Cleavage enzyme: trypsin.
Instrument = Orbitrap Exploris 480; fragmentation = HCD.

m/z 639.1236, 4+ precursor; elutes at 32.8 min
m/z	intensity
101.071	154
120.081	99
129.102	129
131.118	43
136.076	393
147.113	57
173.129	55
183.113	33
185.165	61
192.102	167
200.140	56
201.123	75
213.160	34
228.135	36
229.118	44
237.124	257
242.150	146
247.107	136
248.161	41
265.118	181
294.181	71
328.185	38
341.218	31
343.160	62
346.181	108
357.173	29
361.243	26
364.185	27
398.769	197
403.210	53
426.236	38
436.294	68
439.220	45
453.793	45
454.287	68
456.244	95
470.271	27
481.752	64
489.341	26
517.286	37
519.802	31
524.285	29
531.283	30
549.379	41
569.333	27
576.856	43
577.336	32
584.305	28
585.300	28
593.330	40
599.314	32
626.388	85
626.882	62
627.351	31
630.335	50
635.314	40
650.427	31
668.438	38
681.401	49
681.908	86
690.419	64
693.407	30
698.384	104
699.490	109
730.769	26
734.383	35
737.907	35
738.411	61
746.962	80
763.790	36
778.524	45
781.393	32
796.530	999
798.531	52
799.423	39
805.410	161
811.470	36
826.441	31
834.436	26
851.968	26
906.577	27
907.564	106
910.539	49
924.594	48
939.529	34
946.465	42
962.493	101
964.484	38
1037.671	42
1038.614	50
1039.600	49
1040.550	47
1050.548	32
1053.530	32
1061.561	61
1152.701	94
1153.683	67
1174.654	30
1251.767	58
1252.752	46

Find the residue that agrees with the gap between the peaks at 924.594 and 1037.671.
The distance between the peaks is 113.077, which fits the residue mass of leucine or isoleucine (L/I), 113.084.

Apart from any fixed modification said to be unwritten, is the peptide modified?
No, there is none to report.

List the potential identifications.
1. YTVLDKNQVLQVDLQPPLKITK [0.99]

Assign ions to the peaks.
796.530,y7
136.076,imm Y
237.124,a2
398.769,y7(2+)
265.118,b2
101.071,imm Q
242.150,internal LQ
247.107,b2-H2O
129.102,y1-H2O
346.181,b3-H2O
907.564,y8-NH3
962.493,b8
456.244,internal LQVD
1152.701,y10
681.908,y12-NH3(2+)
626.388,y11(2+)
746.962,y13(2+)
201.123,internal TV
436.294,internal PPLK
454.287,y8-NH3(2+)
481.752,b8(2+)
690.419,y12(2+)
343.160,internal QVD
1061.561,b9
185.165,internal VL-CO
1251.767,y11
147.113,y1
200.140,internal QV-CO
173.129,internal TV-CO
924.594,y8
453.793,y8-H2O(2+)
778.524,y7-H2O
229.118,internal LD
576.856,y10(2+)
1037.671,y9
549.379,internal PPLKI
248.161,y2
328.185,internal VLD
763.790,y20(3+)
228.135,internal QV
213.160,internal VL
183.113,internal TV-H2O
341.218,internal QVL
650.427,internal PPLKIT
1174.654,b10
531.283,b9(2+)
906.577,y8-H2O
364.185,b3
470.271,internal KNQV
361.243,y3
730.769,y19(3+)
834.436,b7
489.341,y4

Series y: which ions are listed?
y1, y2, y3, y4, y7, y8, y9, y10, y11, y12, y13, y19 and y20.

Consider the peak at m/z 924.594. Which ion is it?
For m/z 924.594, the assignment is y8: the last 8 residues (QPPLKITK), charge 1+.

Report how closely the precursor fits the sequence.
Calculated m/z 639.1217 implies an error of +2.9 ppm.